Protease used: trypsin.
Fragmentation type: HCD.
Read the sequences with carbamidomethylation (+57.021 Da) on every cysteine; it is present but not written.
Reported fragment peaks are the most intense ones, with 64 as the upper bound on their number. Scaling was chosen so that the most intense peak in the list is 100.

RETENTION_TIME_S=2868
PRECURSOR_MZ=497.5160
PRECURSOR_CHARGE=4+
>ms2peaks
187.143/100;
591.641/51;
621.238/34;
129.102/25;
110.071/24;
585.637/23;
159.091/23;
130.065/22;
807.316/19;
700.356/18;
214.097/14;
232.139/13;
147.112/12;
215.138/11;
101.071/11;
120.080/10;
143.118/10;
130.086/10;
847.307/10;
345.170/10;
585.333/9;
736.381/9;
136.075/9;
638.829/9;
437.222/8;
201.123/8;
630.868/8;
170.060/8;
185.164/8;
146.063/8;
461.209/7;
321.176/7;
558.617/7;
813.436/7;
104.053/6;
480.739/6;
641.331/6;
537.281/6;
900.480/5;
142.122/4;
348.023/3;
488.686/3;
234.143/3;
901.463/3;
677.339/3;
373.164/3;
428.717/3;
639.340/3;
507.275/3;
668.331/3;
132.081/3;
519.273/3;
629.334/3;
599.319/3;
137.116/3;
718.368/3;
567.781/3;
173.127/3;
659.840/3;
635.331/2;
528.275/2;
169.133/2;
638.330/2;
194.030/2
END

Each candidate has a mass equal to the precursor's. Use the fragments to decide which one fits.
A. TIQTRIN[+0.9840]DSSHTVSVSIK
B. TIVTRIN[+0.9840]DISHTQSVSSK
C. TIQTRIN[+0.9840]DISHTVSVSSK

TIVTRIN[+0.9840]DISHTQSVSSK, choice B. Matched b and y ions: 4 for A, 13 for B and 7 for C.

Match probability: 98%
Marked peaks:
101.071	immonium Q
110.071	immonium H
129.102	y1-H2O
130.086	y1-NH3
147.112	y1
173.127	VT-CO internal
187.143	a2
201.123	VT internal
215.138	b2
234.143	y2
321.176	y3
437.222	y8(2+)
480.739	y9(2+)
507.275	y5
528.275	y10-H2O(2+)
537.281	y10(2+)
558.617	y15(3+)
591.641	y16(3+)
629.334	y17(3+)
635.331	y6
718.368	y7-H2O
736.381	y7